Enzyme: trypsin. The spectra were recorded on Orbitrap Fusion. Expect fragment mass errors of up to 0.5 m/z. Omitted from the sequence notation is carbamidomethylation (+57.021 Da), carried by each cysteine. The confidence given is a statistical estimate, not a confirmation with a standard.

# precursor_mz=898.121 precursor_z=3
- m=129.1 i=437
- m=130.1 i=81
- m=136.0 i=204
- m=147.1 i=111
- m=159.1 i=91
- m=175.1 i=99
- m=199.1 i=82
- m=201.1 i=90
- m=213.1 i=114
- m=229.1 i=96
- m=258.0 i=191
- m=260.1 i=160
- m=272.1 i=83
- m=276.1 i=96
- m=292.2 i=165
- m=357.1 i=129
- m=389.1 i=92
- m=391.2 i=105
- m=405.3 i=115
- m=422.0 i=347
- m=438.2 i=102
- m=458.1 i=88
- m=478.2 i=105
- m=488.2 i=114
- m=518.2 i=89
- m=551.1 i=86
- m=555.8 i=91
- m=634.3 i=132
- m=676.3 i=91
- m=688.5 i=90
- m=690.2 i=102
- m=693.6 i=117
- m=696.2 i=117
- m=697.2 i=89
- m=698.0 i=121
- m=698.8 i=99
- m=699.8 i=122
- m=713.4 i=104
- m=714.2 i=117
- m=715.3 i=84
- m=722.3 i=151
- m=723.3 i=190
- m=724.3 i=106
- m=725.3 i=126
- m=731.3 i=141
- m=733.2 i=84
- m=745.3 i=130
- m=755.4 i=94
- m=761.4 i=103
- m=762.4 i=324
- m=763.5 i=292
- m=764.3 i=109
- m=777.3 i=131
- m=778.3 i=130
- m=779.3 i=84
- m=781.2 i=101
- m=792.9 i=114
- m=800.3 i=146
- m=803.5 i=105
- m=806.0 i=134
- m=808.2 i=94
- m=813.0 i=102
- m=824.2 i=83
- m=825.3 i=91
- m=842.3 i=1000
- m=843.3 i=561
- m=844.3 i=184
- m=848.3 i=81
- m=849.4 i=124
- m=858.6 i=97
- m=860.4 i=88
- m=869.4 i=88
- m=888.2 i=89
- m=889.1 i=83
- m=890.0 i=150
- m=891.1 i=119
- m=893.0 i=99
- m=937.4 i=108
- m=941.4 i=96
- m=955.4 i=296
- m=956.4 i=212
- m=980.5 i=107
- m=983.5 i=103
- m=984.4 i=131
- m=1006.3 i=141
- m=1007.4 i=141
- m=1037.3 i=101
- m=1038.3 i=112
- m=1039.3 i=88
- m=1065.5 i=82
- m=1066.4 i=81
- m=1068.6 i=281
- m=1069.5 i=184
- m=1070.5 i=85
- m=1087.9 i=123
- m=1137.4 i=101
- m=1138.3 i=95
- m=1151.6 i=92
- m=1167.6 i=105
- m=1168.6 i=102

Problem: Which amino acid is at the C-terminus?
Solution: K, lysine.

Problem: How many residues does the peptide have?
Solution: 23 amino acid residues.

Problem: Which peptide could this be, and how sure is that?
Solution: YKVENVDSAMMQEVLLPGHLYQK - 0.99

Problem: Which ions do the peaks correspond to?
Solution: {"y1-H2O": 129.1, "Imm-Y": 136.0, "y1": 147.1, "b2": 292.2, "b3": 391.2, "y7 2+": 422.0, "y3": 438.2, "y4": 551.1, "b5": 634.3, "y5": 688.5, "b6": 733.2, "y6": 745.3, "b14 2+": 813.0, "y7": 842.3, "y7 isotope": 843.3, "b7": 848.3, "b15 2+": 869.4, "y8": 955.4, "y8 isotope": 956.4, "y17 2+": 980.5, "b9": 1006.3, "y9": 1068.6, "y9 isotope": 1069.5, "b10": 1137.4, "y20 2+": 1151.6, "y10": 1167.6}